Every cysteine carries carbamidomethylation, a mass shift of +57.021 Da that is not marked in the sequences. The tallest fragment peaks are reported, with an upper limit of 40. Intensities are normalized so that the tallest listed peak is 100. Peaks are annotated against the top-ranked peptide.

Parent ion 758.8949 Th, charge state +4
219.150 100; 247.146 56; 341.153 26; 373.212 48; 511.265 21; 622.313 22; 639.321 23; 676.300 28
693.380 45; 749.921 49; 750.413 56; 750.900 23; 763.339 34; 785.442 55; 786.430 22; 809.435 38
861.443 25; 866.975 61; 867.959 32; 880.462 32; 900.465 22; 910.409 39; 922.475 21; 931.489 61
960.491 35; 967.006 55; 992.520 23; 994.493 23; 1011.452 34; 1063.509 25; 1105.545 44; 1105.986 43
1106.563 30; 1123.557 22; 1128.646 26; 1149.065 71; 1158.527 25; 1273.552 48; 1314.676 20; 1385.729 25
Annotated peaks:
  373.212 y3 +PEK
  1128.646 y9
  1385.729 y12 +AAD
  693.380 y12^2
  749.921 y13^2 +L
  785.442 y14^2 +A
  866.975 y15^2 +Y
  931.489 y16^2 +E
  967.006 y17^2 +A
  1105.545 y20^2 +GGY
  1149.065 y21^2 +S
  247.146 b2 +VF
  922.475 y16-18^2
  219.150 a2
Sequence: VFTSSTISGGYAEYALAADHTVYK[Methyl]LPEK
Assignment confidence: 35%
Measured neutral mass: 3031.550 Da

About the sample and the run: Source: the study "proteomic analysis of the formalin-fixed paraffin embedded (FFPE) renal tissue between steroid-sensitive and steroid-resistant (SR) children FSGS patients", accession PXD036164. Sampled organism(s): Homo sapiens. Conditions of this sample: material: kidney biopsy, formalin-fixed paraffin-embedded; clinical group: focal segmental glomerulosclerosis (children). The digestion used trypsin. MS instrument: Q Exactive HF | fragmentation: HCD.